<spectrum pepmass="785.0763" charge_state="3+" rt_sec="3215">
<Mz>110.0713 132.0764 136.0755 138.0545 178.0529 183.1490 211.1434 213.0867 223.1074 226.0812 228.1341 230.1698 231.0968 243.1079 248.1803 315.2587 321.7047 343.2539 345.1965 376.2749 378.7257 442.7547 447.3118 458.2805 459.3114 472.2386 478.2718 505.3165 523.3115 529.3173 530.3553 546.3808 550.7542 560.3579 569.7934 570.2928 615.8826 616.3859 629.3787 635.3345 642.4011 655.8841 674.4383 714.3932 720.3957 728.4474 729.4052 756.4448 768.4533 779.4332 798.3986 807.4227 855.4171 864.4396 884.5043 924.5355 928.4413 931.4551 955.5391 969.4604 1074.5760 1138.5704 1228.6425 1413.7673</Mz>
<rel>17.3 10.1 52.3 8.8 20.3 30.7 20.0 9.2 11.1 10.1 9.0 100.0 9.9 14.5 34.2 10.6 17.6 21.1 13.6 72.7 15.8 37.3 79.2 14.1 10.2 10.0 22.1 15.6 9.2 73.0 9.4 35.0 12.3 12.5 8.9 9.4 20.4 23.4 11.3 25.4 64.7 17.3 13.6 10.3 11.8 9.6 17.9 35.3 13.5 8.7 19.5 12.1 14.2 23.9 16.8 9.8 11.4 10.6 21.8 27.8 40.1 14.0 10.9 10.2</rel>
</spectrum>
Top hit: (tmt)-DLALNQAM(ox)IPLGSC(cam)TM(ox)K(tmt) - 90%
Mods: a TMT 6/10/11-plex tag on the N-terminus, oxidation on M8, carbamidomethylation on C14, oxidation on M16 and a TMT 6/10/11-plex tag on K17
Theoretical neutral mass: 2352.2257 Da
Matched intensity: 41%
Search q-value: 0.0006
Neutral mass: 2352.207 Da
Fragment ions: 230.17 tag ion | 529.32 b3 | 376.27 y1 | 642.40 b4 | 1074.58 y8-CH4SO | 756.44 b5 | 864.44 y6-CH4SO | 955.54 b7 | 884.50 b6 | 458.28 b2 | 1138.57 y8 | 345.20 b1 | 560.36 y3-CH4SO | 807.42 y5-CH4SO | 928.44 y6 | 459.31 y2-CH4SO | 728.45 a5 | 570.29 y8 2+ M+1 | 523.31 y2 | 569.79 y8 2+

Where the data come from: Protease: trypsin.